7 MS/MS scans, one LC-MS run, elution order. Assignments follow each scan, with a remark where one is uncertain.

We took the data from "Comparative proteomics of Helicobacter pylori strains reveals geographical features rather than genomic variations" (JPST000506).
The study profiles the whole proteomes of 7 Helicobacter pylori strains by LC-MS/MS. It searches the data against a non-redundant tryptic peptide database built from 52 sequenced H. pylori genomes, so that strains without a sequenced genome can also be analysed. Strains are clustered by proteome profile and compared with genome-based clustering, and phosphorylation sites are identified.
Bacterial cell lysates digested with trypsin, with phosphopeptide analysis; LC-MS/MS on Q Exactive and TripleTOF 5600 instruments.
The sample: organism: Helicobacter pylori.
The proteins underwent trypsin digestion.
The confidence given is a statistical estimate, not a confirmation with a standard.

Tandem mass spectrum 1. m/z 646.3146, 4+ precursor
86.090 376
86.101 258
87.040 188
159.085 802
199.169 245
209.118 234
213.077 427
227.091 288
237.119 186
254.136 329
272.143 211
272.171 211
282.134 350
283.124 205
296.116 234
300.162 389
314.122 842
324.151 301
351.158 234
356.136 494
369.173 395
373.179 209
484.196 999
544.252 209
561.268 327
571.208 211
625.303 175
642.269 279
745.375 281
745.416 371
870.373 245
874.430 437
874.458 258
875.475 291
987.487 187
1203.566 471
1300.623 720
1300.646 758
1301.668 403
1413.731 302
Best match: [+57.0215]-ELSPEEQWLLPDTIEAINHYK [very weak, 30%] or E[+57.0215]LSPEEQWLLPDTIEAINHYK [very weak, 5%]
Too few site-determining ions to place the modification firmly.
Labelled peaks under the best match:
* 272.171 = a2
* 282.134 = b2-H2O
* 300.162 = b2
* 356.136 = int. PEE
* 369.173 = b3-H2O
* 484.196 = int. PEEQ
* 544.252 = y4-NH3
* 561.268 = y4
* 745.416 = y6
* 870.373 = b7
* 874.430 = y7
* 987.487 = y8
* 1203.566 = y10
* 1300.646 = y11
* 1301.668 = y11 M+1
* 1413.731 = y12

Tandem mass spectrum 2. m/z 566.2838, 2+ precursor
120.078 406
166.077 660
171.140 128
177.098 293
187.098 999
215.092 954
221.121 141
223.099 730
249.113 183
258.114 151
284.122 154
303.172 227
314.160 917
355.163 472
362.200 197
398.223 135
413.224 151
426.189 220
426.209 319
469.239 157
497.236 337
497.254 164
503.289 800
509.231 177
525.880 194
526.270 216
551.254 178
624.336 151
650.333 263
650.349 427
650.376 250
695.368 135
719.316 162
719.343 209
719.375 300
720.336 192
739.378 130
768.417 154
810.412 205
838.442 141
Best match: DVVVPAWAAGF [very strong, 99%]
Molecular formula: C55H78N12O14 | Order not shown by the fragments: D1-V2, P5-A6, W7-A8
Labelled peaks:
* 120.078 = F immonium
* 166.077 = y1
* 187.098 = a2
* 215.092 = b2
* 223.099 = y2
* 314.160 = b3
* 413.224 = b4
* 551.254 = y5
* 719.343 = y7
* 720.336 = y7 M+1
* 838.442 = b8

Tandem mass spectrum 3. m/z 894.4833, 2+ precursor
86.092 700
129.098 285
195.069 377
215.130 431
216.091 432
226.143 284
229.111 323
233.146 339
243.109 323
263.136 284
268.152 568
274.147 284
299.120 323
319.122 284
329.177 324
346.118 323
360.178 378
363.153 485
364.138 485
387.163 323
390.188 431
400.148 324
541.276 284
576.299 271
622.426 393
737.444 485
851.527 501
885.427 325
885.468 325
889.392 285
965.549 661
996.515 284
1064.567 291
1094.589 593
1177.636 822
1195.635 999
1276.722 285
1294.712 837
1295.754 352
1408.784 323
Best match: KPAVILDLDETVLNTF [strong, 90%]
Molecular formula: C82H134N18O26 | Order not shown by the fragments: K1-L6, L8-D9, L13-F16
Labelled peaks:
* 329.177 = int. LNT
* 346.118 = int. DET
* 576.299 = y5-NH3
* 622.426 = b6
* 737.444 = b7
* 885.468 = parent-H2O 2+
* 965.549 = b9
* 1094.589 = b10
* 1177.636 = b11-H2O
* 1195.635 = b11
* 1294.712 = b12

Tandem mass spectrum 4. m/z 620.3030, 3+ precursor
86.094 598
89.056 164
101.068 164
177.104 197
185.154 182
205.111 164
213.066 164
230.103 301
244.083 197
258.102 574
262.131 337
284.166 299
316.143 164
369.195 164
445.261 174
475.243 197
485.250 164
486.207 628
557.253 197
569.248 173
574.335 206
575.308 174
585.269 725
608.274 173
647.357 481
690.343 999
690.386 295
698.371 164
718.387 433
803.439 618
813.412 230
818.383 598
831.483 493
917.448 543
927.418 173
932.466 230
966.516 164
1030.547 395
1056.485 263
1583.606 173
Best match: [+57.0215]-AEIDVLDNELSDLLDK [moderate, 70%] or AE[+57.0215]IDVLDNELSDLLDK [very weak, 5%]
Too few site-determining ions to place the modification firmly.
Labelled peaks under the best match:
* 86.094 = L/I immonium
* 101.068 = a1
* 230.103 = a2
* 258.102 = b2
* 262.131 = y2
* 316.143 = int. LSD
* 486.207 = b4
* 585.269 = b5
* 690.343 = y6
* 698.371 = b6
* 803.439 = y7
* 813.412 = b7
* 927.418 = b8
* 932.466 = y8
* 1056.485 = b9

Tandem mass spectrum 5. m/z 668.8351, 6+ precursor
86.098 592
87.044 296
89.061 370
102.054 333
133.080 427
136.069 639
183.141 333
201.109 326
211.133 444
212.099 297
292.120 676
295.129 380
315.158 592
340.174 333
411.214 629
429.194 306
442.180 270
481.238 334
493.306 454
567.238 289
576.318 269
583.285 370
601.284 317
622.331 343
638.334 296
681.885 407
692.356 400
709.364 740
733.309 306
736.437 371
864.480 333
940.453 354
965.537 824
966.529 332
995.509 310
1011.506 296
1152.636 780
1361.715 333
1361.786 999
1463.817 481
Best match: NSINTAPLEALN[+0.9840]AYLLDPNTEYQTPLKSAEIEAFKK [very weak, 20%] or NSINTAPLEALNAYLLDPN[+0.9840]TEYQTPLKSAEIEAFKK [very weak, 15%] or NSINTAPLEALNAYLLDPNTEYQTPLKSAEIEAFKK picked at isotope +1 [very weak, 15%] or NSINTAPLEALNAYLLDPNTEYQ[+0.9840]TPLKSAEIEAFKK [very weak, 5%]
The extra dalton could be deamidation or an isotope peak.
Labelled peaks under the best match:
* 86.098 = L/I immonium
* 102.054 = E immonium
* 315.158 = b3
* 340.174 = int. PLE
* 411.214 = b4-H2O
* 429.194 = b4
* 442.180 = int. PNTE
* 493.306 = y4
* 583.285 = b6-H2O
* 601.284 = b6
* 622.331 = y5
* 733.309 = int. PNTEYQ
* 864.480 = y7
* 940.453 = b9
* 1011.506 = b10

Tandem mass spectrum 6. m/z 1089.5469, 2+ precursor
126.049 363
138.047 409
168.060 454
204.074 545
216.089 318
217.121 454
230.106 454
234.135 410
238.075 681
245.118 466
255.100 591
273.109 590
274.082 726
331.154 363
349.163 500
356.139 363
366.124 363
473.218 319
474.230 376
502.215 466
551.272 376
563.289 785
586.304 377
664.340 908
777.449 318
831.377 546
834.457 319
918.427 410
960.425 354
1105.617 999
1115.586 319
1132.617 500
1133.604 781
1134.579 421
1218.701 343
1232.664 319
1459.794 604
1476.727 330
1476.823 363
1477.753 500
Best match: [+57.0215]-NTTQSLEEITNIITTIDSK [moderate, 75%]
Labelled peaks:
* 217.121 = y2-NH3
* 234.135 = y2
* 245.118 = a2
* 255.100 = b2-H2O
* 273.109 = b2
* 331.154 = y3-H2O
* 349.163 = y3
* 356.139 = b3-H2O
* 473.218 = int. EEIT
* 474.230 = a4
* 502.215 = b4
* 563.289 = y5
* 664.340 = y6
* 777.449 = y7
* 831.377 = b7
* 960.425 = b8
* 1105.617 = y10
* 1218.701 = y11
* 1459.794 = y13-NH3
* 1476.823 = y13

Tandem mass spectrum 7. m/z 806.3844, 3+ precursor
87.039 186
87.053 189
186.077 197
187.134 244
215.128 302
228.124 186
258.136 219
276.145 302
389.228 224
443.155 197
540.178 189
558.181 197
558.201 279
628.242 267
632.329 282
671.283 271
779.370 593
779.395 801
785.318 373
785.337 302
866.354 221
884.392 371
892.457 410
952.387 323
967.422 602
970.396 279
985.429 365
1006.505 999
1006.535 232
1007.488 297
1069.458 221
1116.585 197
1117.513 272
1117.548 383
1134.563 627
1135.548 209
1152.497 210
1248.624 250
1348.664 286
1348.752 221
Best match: N[+0.9840]APTNEDLNVTLQNIFNEIEK [weak, 50%] or NAPTN[+0.9840]EDLNVTLQNIFNEIEK [very weak, 35%] or NAPTNEDLN[+0.9840]VTLQNIFNEIEK [very weak, 10%]
Too few site-determining ions to place the modification firmly.
Protein match: site-specific DNA-methyltransferase (adenine-specific) (BIZ48_03595, A0A1Q9J9G4) | Protein's organism: Helicobacter pylori
Labelled peaks under the best match:
* 87.053 = N immonium
* 258.136 = y2-H2O
* 276.145 = y2
* 389.228 = y3
* 628.242 = b6
* 632.329 = y5
* 779.395 = y6
* 892.457 = y7
* 952.387 = b9-H2O
* 970.396 = b9
* 1006.535 = y8
* 1069.458 = b10
* 1116.585 = y9-H2O
* 1117.548 = y9-NH3
* 1134.563 = y9
* 1135.548 = y9 M+1
* 1152.497 = b11-H2O
* 1348.752 = y11